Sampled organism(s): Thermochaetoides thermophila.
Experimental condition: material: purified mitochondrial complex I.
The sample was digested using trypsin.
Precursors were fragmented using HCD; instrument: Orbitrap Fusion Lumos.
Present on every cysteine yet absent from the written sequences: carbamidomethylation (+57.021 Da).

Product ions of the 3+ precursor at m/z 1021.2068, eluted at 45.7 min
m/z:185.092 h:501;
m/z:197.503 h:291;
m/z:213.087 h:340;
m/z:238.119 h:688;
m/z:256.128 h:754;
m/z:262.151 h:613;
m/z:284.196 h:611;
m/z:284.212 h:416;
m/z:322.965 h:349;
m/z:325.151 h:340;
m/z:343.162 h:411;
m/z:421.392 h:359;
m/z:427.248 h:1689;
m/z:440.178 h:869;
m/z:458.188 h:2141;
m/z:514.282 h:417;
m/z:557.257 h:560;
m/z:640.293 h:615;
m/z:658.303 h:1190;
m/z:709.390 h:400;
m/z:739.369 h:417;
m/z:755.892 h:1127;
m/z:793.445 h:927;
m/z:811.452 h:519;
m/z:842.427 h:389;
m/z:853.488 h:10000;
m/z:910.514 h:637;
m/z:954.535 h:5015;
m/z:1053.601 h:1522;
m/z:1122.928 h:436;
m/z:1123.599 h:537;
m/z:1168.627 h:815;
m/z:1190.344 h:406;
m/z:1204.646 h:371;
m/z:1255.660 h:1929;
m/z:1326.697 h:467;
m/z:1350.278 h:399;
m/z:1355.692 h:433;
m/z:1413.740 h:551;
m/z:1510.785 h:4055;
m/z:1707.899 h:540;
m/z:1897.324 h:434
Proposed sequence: GLLETPTVSAATVDPVPSASDVTPPQAVVSR
Probability: 90%
Molecular formula: C133H221N35O47; Calculated monoisotopic mass: 3060.5979 Da; Intensity explained: 81%; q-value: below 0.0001; Source protein: Peroxisomal biogenesis factor 3-like protein (CTHT_0023210, G0S4R0); Species: Chaetomium thermophilum; Neutral mass: 3060.599 Da; Residues the ladder does not order: G1-L3, E4-T5, P6-V8, S9-D14, P15-V16, P24-V29, S30-R31
Interpreted peaks: int. PS 185.092, int. DP 213.087, int. PSA-H2O 238.119, int. PSA 256.128, y2 262.151, b3 284.196, int. PSAS 343.162, y8^2 427.248, int. PSASD 458.188, b5 514.282, int. PSASDV 557.257, y15^2 755.892, b8-H2O 793.445, b8 811.452, y8 853.488, y9 954.535, y10 1053.601, b12-H2O 1123.599, y11 1168.627, y12 1255.660, y13 1326.697, b14 1355.692, y14 1413.740, y15 1510.785